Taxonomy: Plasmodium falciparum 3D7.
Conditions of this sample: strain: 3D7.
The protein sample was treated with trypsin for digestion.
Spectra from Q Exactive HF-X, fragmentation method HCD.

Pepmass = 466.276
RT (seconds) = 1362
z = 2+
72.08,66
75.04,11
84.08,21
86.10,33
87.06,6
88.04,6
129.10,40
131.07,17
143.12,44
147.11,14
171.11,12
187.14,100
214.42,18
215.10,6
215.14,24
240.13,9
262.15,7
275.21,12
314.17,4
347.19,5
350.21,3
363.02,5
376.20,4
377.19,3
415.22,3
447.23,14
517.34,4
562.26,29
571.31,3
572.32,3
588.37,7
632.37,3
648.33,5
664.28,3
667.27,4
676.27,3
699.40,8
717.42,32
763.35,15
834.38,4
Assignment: TIEALEKK - 0.99
PTMs: none | Calculated monoisotopic mass: 930.5386 Da | Share of listed intensity explained: 50% | Organism: Plasmodium falciparum | Precursor neutral mass: 930.537 Da
Annotation: Imm-K-NH3 (84.08); Imm-L/I (86.10); y1-H2O (129.10); y1 (147.11); a2 (187.14); b2 (215.14); y2 (275.21); int. IEA (314.17); y6-H2O++ (350.21); b4 (415.22); y4 (517.34); y5 (588.37); y6-H2O (699.40); y6 (717.42)